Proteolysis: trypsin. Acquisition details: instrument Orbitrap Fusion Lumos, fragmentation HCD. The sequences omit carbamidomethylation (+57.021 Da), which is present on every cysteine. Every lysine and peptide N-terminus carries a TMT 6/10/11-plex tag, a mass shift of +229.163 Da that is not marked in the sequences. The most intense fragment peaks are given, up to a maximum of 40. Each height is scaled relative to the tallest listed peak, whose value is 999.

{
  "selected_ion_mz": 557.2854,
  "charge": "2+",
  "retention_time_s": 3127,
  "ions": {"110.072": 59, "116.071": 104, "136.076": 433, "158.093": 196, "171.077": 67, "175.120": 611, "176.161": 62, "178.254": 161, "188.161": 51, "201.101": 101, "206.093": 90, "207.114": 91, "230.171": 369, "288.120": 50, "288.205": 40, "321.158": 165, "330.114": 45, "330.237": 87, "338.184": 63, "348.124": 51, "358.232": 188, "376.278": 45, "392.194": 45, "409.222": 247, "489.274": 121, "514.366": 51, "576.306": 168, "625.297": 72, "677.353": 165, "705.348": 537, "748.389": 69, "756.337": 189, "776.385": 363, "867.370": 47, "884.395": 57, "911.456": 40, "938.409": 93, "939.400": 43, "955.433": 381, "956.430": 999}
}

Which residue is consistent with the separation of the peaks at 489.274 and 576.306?
Spacing 87.032 -> serine (S), residue mass 87.032.

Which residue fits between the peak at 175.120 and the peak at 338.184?
The interval measures 163.064 and matches tyrosine (Y), residue mass 163.063.

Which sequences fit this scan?
1. QMSEAYR: confident

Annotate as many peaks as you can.
175.120 y(1) +R | 338.184 y(2) +Y | 409.222 y(3) +A | 625.297 y(5) +SE | 756.337 y(6) +M | 358.232 b(1) +Q | 489.274 b(2) +M | 576.306 b(3) +S | 705.348 b(4) +E | 776.385 b(5) +A | 158.093 y(1)-NH3 | 321.158 y(2)-NH3 | 392.194 y(3)-NH3 | 330.237 a(1) | 677.353 a(4) | 748.389 a(5) | 288.120 internal-SEA | 330.114 internal-MSE-H2O | 348.124 internal-MSE | 136.076 imm(Y) | 230.171 intact tag

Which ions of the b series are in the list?
b1, b2, b3, b4 and b5.

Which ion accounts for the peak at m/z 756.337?
Ion y(6) is the peak at m/z 756.337: the last 6 residues (MSEAYR), charge 1+.